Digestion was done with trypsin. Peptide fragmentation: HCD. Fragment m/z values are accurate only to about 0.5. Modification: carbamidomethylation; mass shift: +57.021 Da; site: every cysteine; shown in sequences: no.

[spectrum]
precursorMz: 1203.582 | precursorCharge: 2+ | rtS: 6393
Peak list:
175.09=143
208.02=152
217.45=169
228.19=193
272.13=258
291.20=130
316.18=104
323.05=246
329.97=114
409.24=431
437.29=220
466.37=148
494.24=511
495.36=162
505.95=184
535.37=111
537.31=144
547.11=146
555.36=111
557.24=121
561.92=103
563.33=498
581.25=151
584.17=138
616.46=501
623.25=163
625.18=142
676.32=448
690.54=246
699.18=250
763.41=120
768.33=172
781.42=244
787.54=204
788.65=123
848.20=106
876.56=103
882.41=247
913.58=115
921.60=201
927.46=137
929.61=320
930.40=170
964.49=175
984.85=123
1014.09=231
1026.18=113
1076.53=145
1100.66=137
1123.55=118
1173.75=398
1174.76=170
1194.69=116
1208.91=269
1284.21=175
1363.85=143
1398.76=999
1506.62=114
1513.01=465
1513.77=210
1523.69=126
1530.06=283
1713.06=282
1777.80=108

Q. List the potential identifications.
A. (-17.03)-QPDLGSLSINPQPFPTDQDTPR [99%]

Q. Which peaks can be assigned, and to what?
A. 175.09 = y1+, 272.13 = y2+, 616.46 = y5+, 929.61 = y8+, 1076.53 = y9+, 1173.75 = y10+, 1398.76 = y12+, 1513.01 = y13+, 1713.06 = y15+, 913.58 = y16++, 437.29 = b4+, 494.24 = b5+, 581.25 = b6+, 781.42 = b8+, 848.20 = y15-H2O++, 563.33 = b6-H2O+, 676.32 = b7-H2O+, 763.41 = b8-H2O+, 876.56 = b9-H2O+, 409.24 = a4+, 466.37 = a5+, 1194.69 = precursor-H2O++, 495.36 = b5+ iso1, 1174.76 = y10+ iso1

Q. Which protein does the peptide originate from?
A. DNA-directed RNA polymerase subunit alpha (rpoA, Q9RSJ6), residues 258 to 279.

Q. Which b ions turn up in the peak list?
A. b4, b5, b6 and b8.